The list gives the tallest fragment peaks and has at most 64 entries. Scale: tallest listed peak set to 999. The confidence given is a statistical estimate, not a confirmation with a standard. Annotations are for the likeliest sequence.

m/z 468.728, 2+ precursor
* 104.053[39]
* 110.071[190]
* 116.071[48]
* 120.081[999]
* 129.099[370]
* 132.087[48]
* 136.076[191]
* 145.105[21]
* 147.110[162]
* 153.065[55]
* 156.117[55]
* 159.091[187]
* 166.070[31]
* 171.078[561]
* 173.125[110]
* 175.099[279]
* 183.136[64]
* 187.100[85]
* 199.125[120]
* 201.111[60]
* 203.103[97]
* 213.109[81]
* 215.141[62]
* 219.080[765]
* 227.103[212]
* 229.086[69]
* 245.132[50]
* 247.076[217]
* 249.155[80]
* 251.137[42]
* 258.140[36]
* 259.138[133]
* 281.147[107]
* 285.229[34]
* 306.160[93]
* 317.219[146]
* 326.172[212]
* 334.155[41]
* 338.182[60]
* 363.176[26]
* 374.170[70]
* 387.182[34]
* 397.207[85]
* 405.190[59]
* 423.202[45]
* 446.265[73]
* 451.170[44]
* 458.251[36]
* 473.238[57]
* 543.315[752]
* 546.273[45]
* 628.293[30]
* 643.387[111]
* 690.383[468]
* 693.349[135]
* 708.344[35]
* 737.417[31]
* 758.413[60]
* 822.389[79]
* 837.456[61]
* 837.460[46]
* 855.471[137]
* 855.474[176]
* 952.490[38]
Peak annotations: y3 317.219 | y4 446.265 | y5 543.315 | y6 690.383 | b2 247.076 | a2 219.080 | int PEV 326.172 | int FPE 374.170 | int PEVA 397.207 | int FPEV 473.238 | immonium M 104.053 | immonium F 120.081
Peptide: DMFPEVAK
Match probability: 95%
Modified residues: none
Share of listed intensity explained: 43%
Bond coverage: 4 of 7
Neutral mass: 935.441 Da
Residues the ladder does not order: D1-M2, V6-K8

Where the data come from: Digestion of the proteins employed trypsin.